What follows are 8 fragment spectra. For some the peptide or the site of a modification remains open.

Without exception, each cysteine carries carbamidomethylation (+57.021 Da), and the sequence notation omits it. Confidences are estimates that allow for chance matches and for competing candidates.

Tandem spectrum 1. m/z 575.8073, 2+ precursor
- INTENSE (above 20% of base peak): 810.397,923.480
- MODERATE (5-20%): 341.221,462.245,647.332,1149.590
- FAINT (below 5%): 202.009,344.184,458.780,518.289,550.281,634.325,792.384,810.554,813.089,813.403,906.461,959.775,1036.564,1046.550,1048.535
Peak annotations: 341.221 = b3, 462.245 = y6^2, 518.289 = y3, 647.332 = y4, 792.384 = y5-H2O, 810.397 = y5, 906.461 = y6-NH3, 923.480 = y6, 1036.564 = y7
Candidates:
1. NLLYEK[+86.0368]ER - 85%
2. another sequence or form - 15%
Bond coverage: 5 of 7; Source protein: Endoplasmic reticulum lectin 1 (Erlec1, Q8VEH8); Residues the ladder does not order: K6-R8

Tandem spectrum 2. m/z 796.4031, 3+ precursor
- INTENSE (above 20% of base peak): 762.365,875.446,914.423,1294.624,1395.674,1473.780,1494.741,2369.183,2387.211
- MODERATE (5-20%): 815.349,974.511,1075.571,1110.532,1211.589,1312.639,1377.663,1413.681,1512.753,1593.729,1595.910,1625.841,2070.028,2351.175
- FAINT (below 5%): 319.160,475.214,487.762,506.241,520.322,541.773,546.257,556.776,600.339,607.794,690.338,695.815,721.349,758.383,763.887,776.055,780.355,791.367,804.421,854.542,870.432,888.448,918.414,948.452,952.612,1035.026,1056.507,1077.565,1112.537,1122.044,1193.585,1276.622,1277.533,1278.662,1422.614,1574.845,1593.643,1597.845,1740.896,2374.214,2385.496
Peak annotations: 319.160 = y3, 487.762 = y8^2, 506.241 = b9^2, 762.365 = y6, 804.421 = b15-H2O^2, 815.349 = b7, 870.432 = b16^2, 875.446 = y7, 914.423 = b8, 974.511 = y8, 1035.026 = b18^2, 1075.571 = y9, 1110.532 = b10, 1112.537 = b20-NH3^2, 1193.585 = b11-H2O, 1211.589 = b11, 1294.624 = b12-H2O, 1312.639 = b12, 1395.674 = b13-H2O, 1413.681 = b13, 1473.780 = y13, 1494.741 = b14-H2O, 1512.753 = b14, 1597.845 = a15, 1625.841 = b15
Candidates:
1. GCFHAEIVPVTTTVLNDK[+86.0368]GDK - 90%
Bond coverage: 11 of 20; Source protein: 3-ketoacyl-CoA thiolase B, peroxisomal (Acaa1b, Q8VCH0); Residues the ladder does not order: G1-I7, D17-K18, G19-K21

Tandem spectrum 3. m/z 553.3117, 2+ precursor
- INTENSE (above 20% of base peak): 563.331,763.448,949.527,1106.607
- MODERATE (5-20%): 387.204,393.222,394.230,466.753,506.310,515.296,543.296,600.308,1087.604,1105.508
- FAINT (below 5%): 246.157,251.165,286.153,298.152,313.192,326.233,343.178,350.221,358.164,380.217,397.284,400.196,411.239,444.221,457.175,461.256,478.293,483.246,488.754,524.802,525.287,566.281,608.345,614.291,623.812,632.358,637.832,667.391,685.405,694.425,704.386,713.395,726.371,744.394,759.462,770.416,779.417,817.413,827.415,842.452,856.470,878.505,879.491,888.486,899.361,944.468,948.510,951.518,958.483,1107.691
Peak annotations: 246.157 = y2, 286.153 = int. VW, 343.178 = b3, 387.204 = int. WK[+72.0211], 393.222 = y3, 466.753 = y7-NH3^2, 506.310 = y4, 515.296 = a4, 524.802 = y8^2, 525.287 = b4-H2O, 543.296 = b4, 563.331 = y5, 685.405 = a6, 713.395 = b6, 763.448 = y6, 842.452 = b7-H2O, 949.527 = y7
Candidates:
1. GVWK[+72.0211]GLFAR - 90%
Bond coverage: 7 of 8; Source protein: Solute carrier family 25 member 3 (Slc25a3, Q8VEM8); Residues the ladder does not order: A8-R9

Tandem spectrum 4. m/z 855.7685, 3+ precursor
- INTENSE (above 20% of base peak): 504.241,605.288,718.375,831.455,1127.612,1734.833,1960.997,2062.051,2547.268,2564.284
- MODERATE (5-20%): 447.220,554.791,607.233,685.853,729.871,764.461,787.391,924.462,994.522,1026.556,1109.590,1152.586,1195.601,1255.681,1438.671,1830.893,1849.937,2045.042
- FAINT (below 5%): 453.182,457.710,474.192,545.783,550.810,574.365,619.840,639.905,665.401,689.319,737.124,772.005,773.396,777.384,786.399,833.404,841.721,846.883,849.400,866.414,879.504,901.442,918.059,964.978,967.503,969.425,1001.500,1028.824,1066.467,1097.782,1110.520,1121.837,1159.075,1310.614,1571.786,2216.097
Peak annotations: 447.220 = y4, 504.241 = y5, 545.783 = y10-H2O^2, 554.791 = y10^2, 605.288 = y6, 665.401 = b5, 685.853 = b11^2, 718.375 = y7, 764.461 = b6, 777.384 = b13-H2O^2, 786.399 = b13^2, 831.455 = y8, 879.504 = b7, 924.462 = b15^2, 994.522 = y9, 1026.556 = b8, 1109.590 = b9-H2O, 1127.612 = b9, 1152.586 = b20^2, 1195.601 = y11, 1255.681 = b10, 1310.614 = y12, 1438.671 = y13, 1571.786 = b13, 1734.833 = b14, 1830.893 = b15-NH3, 1960.997 = b16, 2045.042 = b17-NH3, 2062.051 = b17, 2216.097 = y19
Candidates:
1. HIVK[+86.0368]TVDFTQDSNYLLTGGQDK - 90%
Bond coverage: 16 of 21; Source protein: Serine-threonine kinase receptor-associated protein (Strap, Q9Z1Z2); Residues the ladder does not order: H1-V3, K4-T5, G19-Q20, D21-K22

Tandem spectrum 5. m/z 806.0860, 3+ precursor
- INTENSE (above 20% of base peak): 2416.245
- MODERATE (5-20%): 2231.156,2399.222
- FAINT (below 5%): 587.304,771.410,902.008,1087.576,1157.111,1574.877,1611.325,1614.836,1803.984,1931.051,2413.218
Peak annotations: 587.304 = y5, 902.008 = y15^2, 1087.576 = y18^2, 1574.877 = y13, 1931.051 = y16, 2231.156 = y19, 2416.245 = precursor
Candidates:
1. NAGNEQDLGIQYK[+86.0368]ALKPEVDK - 25%
2. NAGNEQDLGIQYKALK[+86.0368]PEVDK - 15%
3. another sequence or form - 60%

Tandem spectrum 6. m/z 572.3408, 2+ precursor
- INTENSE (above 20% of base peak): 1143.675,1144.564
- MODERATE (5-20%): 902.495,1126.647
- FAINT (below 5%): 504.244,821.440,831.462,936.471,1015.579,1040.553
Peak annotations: 504.244 = y4, 831.462 = y6, 902.495 = y7, 1015.579 = y8, 1143.675 = precursor
Candidates:
1. KLALK[+86.0368]NQDK - 35%
2. another sequence or form - 65%

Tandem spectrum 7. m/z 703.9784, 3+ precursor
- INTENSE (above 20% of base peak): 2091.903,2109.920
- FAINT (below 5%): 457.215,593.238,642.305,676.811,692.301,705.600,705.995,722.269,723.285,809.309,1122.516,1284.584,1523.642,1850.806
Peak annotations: 457.215 = b3-NH3, 593.238 = y4, 642.305 = b10-H2O^2, 722.269 = y5, 809.309 = y6, 1284.584 = b10-NH3, 1850.806 = y14, 2109.920 = precursor
Candidates:
1. QMK[+86.0368]IIHEDGYSEEECR - 35%
2. another sequence or form - 65%

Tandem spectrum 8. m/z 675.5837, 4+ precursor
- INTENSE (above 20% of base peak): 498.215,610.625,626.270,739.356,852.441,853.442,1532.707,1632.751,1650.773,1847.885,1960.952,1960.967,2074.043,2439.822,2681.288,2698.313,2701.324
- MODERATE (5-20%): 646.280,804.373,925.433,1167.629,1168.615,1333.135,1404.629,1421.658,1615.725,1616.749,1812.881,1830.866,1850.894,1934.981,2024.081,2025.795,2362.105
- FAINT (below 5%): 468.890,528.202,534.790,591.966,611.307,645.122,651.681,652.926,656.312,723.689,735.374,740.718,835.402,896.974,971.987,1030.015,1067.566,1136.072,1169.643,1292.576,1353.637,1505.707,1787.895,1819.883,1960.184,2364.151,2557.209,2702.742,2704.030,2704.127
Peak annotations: 468.890 = b11^3, 498.215 = y3, 626.270 = y4, 646.280 = b10^2, 656.312 = int. PVCADL, 739.356 = y5, 835.402 = y6-NH3, 852.441 = y6, 971.987 = b15-H2O^2, 1167.629 = y8, 1404.629 = b11, 1532.707 = b12, 1615.725 = b13-H2O, 1819.883 = a14, 1830.866 = b14-NH3, 1847.885 = b14, 1960.952 = b15, 2074.043 = b16, 2362.105 = b18
Candidates:
1. RYEYHPVCADLQTK[+86.0368]ILQCYR - 40%
2. another sequence or form - 60%

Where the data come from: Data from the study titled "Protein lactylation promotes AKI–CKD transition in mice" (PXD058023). Taxonomy: Mus musculus. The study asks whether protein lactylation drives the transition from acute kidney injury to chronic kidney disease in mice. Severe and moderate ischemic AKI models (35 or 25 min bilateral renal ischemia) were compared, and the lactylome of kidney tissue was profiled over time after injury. The proteins were cleaved with trypsin. Instrument | timsTOF Pro. Fragment peaks have been charge-reduced to 1+ wherever their charge could be determined.